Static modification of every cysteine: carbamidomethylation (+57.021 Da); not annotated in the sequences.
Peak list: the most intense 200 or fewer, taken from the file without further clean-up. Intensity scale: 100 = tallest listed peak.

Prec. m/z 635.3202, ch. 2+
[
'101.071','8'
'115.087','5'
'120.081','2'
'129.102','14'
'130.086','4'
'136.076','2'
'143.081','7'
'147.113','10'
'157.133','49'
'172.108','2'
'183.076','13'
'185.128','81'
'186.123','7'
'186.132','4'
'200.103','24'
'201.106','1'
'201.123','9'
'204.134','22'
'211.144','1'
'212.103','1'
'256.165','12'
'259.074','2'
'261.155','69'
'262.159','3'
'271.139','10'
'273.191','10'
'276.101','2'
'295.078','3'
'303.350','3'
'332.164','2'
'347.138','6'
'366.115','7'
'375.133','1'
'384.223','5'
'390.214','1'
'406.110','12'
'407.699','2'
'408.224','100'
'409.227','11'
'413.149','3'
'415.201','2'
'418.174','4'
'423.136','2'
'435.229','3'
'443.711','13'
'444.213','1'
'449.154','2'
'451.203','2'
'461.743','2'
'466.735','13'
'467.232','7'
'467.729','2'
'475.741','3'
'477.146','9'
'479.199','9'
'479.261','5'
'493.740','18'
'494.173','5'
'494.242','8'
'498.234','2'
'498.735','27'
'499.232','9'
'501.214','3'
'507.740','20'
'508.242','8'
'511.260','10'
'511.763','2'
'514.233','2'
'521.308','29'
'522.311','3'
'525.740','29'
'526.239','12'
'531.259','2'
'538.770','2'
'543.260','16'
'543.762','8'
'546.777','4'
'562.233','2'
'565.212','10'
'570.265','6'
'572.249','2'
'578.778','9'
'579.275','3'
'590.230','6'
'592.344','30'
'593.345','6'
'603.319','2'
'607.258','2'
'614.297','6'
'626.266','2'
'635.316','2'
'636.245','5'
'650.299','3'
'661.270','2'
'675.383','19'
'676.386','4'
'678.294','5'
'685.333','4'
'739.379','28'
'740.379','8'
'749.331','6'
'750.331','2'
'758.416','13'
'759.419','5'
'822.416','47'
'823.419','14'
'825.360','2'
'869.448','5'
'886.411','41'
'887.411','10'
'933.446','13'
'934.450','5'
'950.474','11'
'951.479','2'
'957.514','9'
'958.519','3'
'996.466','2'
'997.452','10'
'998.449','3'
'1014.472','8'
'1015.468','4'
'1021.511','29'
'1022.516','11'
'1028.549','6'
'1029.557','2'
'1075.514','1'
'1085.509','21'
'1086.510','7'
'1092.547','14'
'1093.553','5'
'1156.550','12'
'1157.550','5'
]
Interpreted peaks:
m/z 147.113: y(1)+
m/z 204.134: y(2)+
m/z 261.155: y(3)+
m/z 408.224: y(4)+
m/z 521.308: y(5)+
m/z 592.344: y(6)+
m/z 739.379: y(7)+
m/z 886.411: y(8)+
m/z 443.711: y(8)++
m/z 1014.472: y(9)+
m/z 507.740: y(9)++
m/z 1085.509: y(10)+
m/z 543.260: y(10)++
m/z 1156.550: y(11)+
m/z 578.778: y(11)++
m/z 185.128: b(2)+
m/z 256.165: b(3)+
m/z 384.223: b(4)+
m/z 531.259: b(5)+
m/z 678.294: b(6)+
m/z 749.331: b(7)+
m/z 129.102: y(1)-H2O+
m/z 130.086: y(1)-NH3+
m/z 186.123: y(2)-H2O+
m/z 390.214: y(4)-H2O+
m/z 675.383: y(7)-CH4SO+
m/z 822.416: y(8)-CH4SO+
m/z 950.474: y(9)-CH4SO+
m/z 997.452: y(9)-NH3+
m/z 475.741: y(9)-CH4SO++
m/z 1021.511: y(10)-CH4SO+
m/z 511.260: y(10)-CH4SO++
m/z 1092.547: y(11)-CH4SO+
m/z 546.777: y(11)-CH4SO++
m/z 570.265: y(11)-NH3++
m/z 514.233: b(5)-NH3+
m/z 614.297: b(6)-CH4SO+
m/z 661.270: b(6)-NH3+
m/z 685.333: b(7)-CH4SO+
m/z 157.133: a(2)+
m/z 650.299: a(6)+
m/z 603.319: prec-CH4SO++
m/z 635.316: prec++
m/z 115.087: internal AA-CO
m/z 143.081: internal AA
m/z 172.108: internal AQ-CO
m/z 200.103: internal AQ
m/z 271.139: internal AAQ
m/z 276.101: internal QM[Oxidation]
m/z 295.078: internal M[Oxidation]M[Oxidation]
m/z 332.164: internal M[Oxidation]AI
m/z 347.138: internal AQM[Oxidation]
m/z 366.115: internal M[Oxidation]M[Oxidation]A
m/z 418.174: internal AAQM[Oxidation]
m/z 423.136: internal QM[Oxidation]M[Oxidation]
m/z 479.199: internal M[Oxidation]M[Oxidation]AI
m/z 494.173: internal AQM[Oxidation]M[Oxidation]
m/z 101.071: imm Q
m/z 120.081: imm F
m/z 186.132: b(2)+ 13C
m/z 201.106: internal AQ 13C
m/z 262.159: y(3)+ 13C
m/z 409.227: y(4)+ 13C
m/z 444.213: y(8)++ 13C
m/z 508.242: y(9)++ 13C
m/z 511.763: y(10)-CH4SO++ 13C
m/z 522.311: y(5)+ 13C
m/z 543.762: y(10)++ 13C
m/z 579.275: y(11)++ 13C
m/z 593.345: y(6)+ 13C
m/z 676.386: y(7)-CH4SO+ 13C
m/z 740.379: y(7)+ 13C
m/z 750.331: b(7)+ 13C
m/z 823.419: y(8)-CH4SO+ 13C
m/z 887.411: y(8)+ 13C
m/z 951.479: y(9)-CH4SO+ 13C
m/z 998.449: y(9)-NH3+ 13C
m/z 1015.468: y(9)+ 13C
m/z 1022.516: y(10)-CH4SO+ 13C
m/z 1086.510: y(10)+ 13C
m/z 1093.553: y(11)-CH4SO+ 13C
m/z 1157.550: y(11)+ 13C
Suggested sequence: IAAQM[Oxidation]M[Oxidation]AIFGGK
ID confidence: 99%
Modified residues: oxidation on M5 and oxidation on M6; Monoisotopic mass: 1268.6257 Da; Precursor mass error: +0.1 ppm; Observed mass: 1268.626 Da; Residues whose order the peaks leave open: none

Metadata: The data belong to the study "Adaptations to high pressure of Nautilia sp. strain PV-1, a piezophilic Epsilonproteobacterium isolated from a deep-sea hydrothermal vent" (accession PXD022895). The specimen is from Nautilia sp. PV-1. Sample details: strain: PV-1; material: cells; genome: NZ_CP026530. The digest was prepared with trypsin. The instrument was Q Exactive HF.